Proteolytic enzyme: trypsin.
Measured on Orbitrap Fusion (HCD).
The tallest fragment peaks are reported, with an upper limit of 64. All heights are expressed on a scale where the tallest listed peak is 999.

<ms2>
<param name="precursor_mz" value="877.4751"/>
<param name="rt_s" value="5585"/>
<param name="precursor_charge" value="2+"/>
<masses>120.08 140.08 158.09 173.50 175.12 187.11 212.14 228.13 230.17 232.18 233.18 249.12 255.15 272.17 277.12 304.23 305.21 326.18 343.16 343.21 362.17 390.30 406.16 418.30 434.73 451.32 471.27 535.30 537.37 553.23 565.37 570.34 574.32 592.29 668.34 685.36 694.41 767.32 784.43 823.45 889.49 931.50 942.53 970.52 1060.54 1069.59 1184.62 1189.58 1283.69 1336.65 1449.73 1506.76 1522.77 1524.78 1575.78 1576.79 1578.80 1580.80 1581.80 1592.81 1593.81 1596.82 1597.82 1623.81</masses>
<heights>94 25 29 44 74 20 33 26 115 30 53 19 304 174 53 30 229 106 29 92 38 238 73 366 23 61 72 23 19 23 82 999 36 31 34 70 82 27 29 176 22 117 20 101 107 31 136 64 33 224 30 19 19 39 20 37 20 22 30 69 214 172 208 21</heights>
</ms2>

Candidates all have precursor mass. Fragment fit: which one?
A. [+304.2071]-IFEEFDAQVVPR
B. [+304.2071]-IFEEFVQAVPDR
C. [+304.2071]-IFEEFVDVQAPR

C. Ion matches (b and y): 12 for A, 13 for B and 19 for C.

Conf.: 99%
Fragment assignments: Imm-F (120.08) | y1-NH3 (158.09) | y1 (175.12) | int. VQ (228.13) | int. FE-CO (249.12) | y2-NH3 (255.15) | y2 (272.17) | int. FE (277.12) | whole tag (305.21) | y3-NH3 (326.18) | int. DVQ (343.16) | y3 (343.21) | int. FVD (362.17) | a1 (390.30) | int. FEE (406.16) | b1 (418.30) | y4 (471.27) | a2 (537.37) | int. FEEF (553.23) | b2 (565.37) | y5 (570.34) | y6-NH3 (668.34) | y6 (685.36) | b3 (694.41) | y7 (784.43) | b4 (823.45) | y8 (931.50) | a5 (942.53) | b5 (970.52) | y9 (1060.54) | b6 (1069.59) | b7 (1184.62) | y10 (1189.58) | b8 (1283.69) | y11 (1336.65)